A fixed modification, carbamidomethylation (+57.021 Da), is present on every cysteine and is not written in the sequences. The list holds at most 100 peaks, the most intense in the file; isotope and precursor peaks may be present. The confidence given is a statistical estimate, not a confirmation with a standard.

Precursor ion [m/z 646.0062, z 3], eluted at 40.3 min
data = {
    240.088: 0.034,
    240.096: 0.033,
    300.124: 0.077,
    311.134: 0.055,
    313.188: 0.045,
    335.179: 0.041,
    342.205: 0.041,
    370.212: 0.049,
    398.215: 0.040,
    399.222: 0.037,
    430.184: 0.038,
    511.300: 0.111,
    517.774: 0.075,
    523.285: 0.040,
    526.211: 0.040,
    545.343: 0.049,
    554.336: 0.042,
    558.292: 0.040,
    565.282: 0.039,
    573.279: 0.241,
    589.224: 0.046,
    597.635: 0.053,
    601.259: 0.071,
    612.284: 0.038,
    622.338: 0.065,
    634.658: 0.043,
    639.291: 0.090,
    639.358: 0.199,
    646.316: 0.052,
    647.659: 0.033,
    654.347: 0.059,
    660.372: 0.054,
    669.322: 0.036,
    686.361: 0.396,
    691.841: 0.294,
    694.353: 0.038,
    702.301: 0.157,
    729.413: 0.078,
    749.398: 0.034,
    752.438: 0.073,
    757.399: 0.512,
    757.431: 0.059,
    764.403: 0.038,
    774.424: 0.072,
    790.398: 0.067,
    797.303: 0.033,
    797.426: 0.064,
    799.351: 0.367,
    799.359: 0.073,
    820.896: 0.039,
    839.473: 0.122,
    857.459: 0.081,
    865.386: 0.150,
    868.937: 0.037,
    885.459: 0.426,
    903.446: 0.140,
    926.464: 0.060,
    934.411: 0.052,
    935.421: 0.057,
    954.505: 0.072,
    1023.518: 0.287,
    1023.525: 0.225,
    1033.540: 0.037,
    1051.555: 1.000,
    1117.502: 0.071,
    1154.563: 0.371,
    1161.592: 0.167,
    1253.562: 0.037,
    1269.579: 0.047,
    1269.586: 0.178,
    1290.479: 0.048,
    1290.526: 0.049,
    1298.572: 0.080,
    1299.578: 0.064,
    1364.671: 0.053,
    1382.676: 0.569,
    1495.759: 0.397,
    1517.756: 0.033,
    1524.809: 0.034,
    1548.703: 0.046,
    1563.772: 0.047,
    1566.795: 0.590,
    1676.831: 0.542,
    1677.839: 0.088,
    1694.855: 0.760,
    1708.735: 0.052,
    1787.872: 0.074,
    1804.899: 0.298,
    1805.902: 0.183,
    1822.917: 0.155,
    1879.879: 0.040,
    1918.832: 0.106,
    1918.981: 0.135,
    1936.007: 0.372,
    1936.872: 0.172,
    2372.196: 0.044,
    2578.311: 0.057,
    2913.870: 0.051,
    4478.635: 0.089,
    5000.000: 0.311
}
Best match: IQQAILDMPEHDEIKR
Estimated probability: 0.99
Formula: C83H138N24O27S; Calculated monoisotopic mass: 1934.9884 Da; Mass error: +4.3 ppm; Matched intensity: 42%; Bond coverage: 12 of 15; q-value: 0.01; Precursor neutral mass: 1934.997 Da; Residues the ladder does not order: E13-R16
Matched peaks: 545.343 is y4; 660.372 is y5; 797.426 is y6; 926.464 is y7; 1023.518 is y8; 1154.563 is y9; 1269.586 is y10; 1382.676 is y11; 691.841 is y11++; 1495.759 is y12; 1566.795 is y13; 1694.855 is y14; 1822.917 is y15; 370.212 is b3; 554.336 is b5; 1364.671 is y11-H2O; 1676.831 is y14-H2O; 1804.899 is y15-H2O; 903.446 is y15-NH3++; 1936.007 is parent; 313.188 is QAI internal; 342.205 is ILD internal; 1677.839 is y14-H2O isotope; 1805.902 is y15-H2O isotope
Probably mixed in: TRWELAQPDSIQIHNK, 3+, precursor 646.01. Ions: 398.215 is y3; 511.300 is y4; 573.279 is b4; 639.358 is y5; 686.361 is b5; 752.438 is y6; 757.399 is b6; 839.473 is y7; 885.459 is b7; 954.505 is y8; 1051.555 is y9

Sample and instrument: The sample material stems from Adineta vaga. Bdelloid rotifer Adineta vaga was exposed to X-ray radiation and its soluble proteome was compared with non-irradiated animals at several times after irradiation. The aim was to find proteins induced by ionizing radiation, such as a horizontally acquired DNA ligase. Conditions of this sample: material: whole animal soluble protein extract. Protein digestion was performed with trypsin. Instrument: timsTOF Pro.